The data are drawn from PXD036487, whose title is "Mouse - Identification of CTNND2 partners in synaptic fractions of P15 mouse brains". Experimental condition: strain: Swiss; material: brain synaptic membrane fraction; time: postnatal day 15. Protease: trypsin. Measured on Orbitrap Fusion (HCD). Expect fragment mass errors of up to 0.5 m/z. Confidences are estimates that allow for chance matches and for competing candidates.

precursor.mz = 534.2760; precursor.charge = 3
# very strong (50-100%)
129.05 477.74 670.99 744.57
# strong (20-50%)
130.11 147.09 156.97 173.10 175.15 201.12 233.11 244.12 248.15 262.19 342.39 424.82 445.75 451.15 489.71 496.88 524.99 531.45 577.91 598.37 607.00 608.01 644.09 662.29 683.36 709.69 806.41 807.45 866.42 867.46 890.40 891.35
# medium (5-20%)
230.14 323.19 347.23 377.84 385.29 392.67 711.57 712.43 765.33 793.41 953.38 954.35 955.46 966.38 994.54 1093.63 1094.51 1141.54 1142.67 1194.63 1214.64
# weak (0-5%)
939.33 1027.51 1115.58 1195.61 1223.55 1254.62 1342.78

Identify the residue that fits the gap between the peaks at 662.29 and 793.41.
The residue matching the gap of 131.12 is methionine (M), residue mass 131.04.

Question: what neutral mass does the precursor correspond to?
It comes to 1599.806 Da, via (m/z − 1.00728) × 3.

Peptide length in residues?
The peptide has 14 residues.

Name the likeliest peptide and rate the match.
1. IFKANHPMDAEVTK 0.99

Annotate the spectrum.
- y1-18, 129.05
- y1, 147.09
- y2-18, 230.14
- a2, 233.11
- y2, 248.15
- y3, 347.23
- y8(2+), 445.75
- y13(3+), 496.88
- y11(2+), 607.00
- y6, 662.29
- y12(2+), 670.99
- a6, 683.36
- b6, 711.57
- y13(2+), 744.57
- y7, 793.41
- y8, 890.40
- b8, 939.33
- y9, 1027.51
- y10, 1141.54
- y10 iso1, 1142.67
- y11-18, 1194.63
- y11-18 iso1, 1195.61
- b11, 1254.62